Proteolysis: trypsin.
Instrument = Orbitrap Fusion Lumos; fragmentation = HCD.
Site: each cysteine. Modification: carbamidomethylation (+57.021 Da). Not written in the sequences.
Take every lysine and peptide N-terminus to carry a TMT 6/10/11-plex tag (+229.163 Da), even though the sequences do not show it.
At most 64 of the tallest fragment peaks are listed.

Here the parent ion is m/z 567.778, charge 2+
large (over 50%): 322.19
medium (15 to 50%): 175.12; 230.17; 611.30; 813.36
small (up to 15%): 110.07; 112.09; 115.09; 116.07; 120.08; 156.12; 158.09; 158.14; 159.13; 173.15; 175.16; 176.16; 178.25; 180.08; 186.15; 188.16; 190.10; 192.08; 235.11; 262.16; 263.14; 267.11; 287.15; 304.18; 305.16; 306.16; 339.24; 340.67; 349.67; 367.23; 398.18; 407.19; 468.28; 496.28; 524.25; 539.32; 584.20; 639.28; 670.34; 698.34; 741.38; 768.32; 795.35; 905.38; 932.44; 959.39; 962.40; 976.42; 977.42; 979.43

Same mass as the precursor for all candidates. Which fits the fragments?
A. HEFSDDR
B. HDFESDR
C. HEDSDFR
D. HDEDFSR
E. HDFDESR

C

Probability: 0.99
Assignments:
175.12 y1
322.19 y2
524.25 y4
639.28 y5
768.32 y6
367.23 b1
496.28 b2
611.30 b3
698.34 b4
349.67 b4²⁺
813.36 b5
407.19 b5²⁺
158.09 y1-NH3
304.18 y2-H2O
305.16 y2-NH3
340.67 b4-H2O²⁺
795.35 b5-H2O
398.18 b5-H2O²⁺
339.24 a1
468.28 a2
670.34 a4
110.07 H immonium
112.09 R-NH3 immonium
120.08 F immonium
230.17 whole tag